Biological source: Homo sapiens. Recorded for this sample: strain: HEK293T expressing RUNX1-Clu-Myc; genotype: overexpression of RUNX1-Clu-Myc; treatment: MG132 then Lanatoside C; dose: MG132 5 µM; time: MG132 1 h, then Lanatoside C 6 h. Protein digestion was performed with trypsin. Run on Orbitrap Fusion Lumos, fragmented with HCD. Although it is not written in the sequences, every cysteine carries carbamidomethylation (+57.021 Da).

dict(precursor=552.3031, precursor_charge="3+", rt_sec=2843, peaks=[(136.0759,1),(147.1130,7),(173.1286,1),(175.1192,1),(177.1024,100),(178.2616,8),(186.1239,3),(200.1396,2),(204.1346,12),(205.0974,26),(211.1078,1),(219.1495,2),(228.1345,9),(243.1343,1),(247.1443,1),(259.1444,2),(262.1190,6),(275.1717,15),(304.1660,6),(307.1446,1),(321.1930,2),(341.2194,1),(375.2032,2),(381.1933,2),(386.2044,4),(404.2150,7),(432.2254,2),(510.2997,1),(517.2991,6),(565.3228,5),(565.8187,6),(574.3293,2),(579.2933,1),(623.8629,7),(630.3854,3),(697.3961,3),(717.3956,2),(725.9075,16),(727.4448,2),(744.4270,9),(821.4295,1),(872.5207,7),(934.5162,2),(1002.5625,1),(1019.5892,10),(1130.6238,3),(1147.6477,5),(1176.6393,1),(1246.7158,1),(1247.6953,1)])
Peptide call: GFGFVQFKNLLEAGK
Conf.: 0.99
Not ruled out: none close
Matched intensity: 90% | Bonds covered: 13 of 14 | Protein: RNA-binding protein 28 (RBM28, Q9NW13) | Protein positions: 155-169 | Taxon: Homo sapiens | Observed mass: 1653.887 Da | Residues whose order the peaks leave open: G1-F2
What each peak is: {"147.1130": "y1", "177.1024": "a2", "186.1239": "y2-H2O", "200.1396": "VQ-CO internal", "204.1346": "y2", "205.0974": "b2", "219.1495": "FV-CO internal", "228.1345": "VQ internal", "243.1343": "LE internal", "247.1443": "FV internal", "262.1190": "b3", "275.1717": "y3", "304.1660": "GFV internal", "341.2194": "NLL internal", "375.2032": "FVQ internal", "386.2044": "y4-H2O", "404.2150": "y4", "432.2254": "GFVQ internal", "510.2997": "y9++", "517.2991": "y5", "565.3228": "y10-H2O++", "565.8187": "y10-NH3++", "574.3293": "y10++", "623.8629": "y11++", "630.3854": "y6", "697.3961": "y12++", "725.9075": "y13++", "744.4270": "y7", "872.5207": "y8", "1002.5625": "y9-NH3", "1019.5892": "y9", "1130.6238": "y10-NH3", "1147.6477": "y10", "1246.7158": "y11"}